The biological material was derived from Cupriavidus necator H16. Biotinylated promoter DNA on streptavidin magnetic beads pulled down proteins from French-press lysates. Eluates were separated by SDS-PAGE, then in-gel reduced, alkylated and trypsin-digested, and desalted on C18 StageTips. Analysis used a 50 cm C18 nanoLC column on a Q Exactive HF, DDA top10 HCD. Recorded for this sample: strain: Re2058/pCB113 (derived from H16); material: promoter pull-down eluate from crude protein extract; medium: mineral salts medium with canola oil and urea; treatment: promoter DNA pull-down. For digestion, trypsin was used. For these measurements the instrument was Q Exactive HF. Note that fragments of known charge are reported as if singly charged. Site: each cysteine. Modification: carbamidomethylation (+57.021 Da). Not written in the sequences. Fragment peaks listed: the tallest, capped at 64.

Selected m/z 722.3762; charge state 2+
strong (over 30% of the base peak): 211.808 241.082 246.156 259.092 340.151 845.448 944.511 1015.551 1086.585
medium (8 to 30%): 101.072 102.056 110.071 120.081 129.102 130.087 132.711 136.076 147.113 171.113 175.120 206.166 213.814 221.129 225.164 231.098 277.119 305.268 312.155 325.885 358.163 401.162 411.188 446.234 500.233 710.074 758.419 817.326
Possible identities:
1. EEVAAVSAQLAEAR	very strong, 99%
Mods: none
Elemental formula: C60H102N18O23
Monoisotopic mass: 1442.7365 Da
Mass error: +0.9 ppm
Explained intensity: 64%
Bond coverage: 9 of 13
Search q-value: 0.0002
Protein match: DNA-binding protein (kfrA1, Q7WXL9)
Residues: 144-157
Species: Cupriavidus necator
Stretches of unproven order: A8-L10, A11-E12
Peak labels: {"y8": 845.45, "b2": 259.09, "y10": 1015.55, "y9": 944.51, "b3-H2O": 340.15, "y11": 1086.59, "y2": 246.16, "b2-H2O": 241.08, "a2": 231.10, "b4-H2O": 411.19, "a1": 102.06, "y4": 446.23, "imm. Q": 101.07, "y1": 175.12, "internal VA": 171.11, "y7": 758.42, "b5": 500.23, "b3": 358.16}